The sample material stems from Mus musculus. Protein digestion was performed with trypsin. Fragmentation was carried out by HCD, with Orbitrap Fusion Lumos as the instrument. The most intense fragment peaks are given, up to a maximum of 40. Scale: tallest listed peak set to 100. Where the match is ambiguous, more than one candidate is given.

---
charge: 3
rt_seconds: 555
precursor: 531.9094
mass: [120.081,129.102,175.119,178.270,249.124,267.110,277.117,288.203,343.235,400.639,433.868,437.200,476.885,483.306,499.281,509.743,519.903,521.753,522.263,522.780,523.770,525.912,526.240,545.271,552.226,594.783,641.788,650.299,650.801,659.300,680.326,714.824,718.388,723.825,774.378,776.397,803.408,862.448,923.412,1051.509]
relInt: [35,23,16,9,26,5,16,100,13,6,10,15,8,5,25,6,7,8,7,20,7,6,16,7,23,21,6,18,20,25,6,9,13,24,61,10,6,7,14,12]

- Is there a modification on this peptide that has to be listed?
  No, there is none to report.

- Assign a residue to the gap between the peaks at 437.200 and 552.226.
  Here the gap is 115.026, a match for aspartate (D) with its residue mass of 115.027.

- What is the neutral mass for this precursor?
  1592.706 Da, found by subtracting 1.00728 from the m/z and multiplying the difference by 3.

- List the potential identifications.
  #1 FEEHKNEKDMMR: 99%

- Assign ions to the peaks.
  175.119: y1, 437.200: y3, 552.226: y4, 680.326: y5, 923.412: y7, 1051.509: y8, 594.783: y9^2, 659.300: y10^2, 723.825: y11^2, 277.117: b2, 521.753: b8^2, 650.299: y10-H2O^2, 650.801: y10-NH3^2, 714.824: y11-H2O^2, 249.124: a2, 525.912: precursor-H2O^3, 526.240: precursor-NH3^3, 267.110: int. EH, 120.081: imm(F)

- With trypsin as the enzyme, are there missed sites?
  Yes, 2; the enzyme did not cut after K5 and K8.

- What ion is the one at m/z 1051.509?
  The peak at m/z 1051.509 belongs to y8, i.e. the last 8 residues (KNEKDMMR), charge 1+.

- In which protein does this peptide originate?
  NADH dehydrogenase [ubiquinone] 1 beta subcomplex subunit 9 (Ndufb9, Q9CQJ8), residues 48 to 59.

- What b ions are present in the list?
  b2 and b8.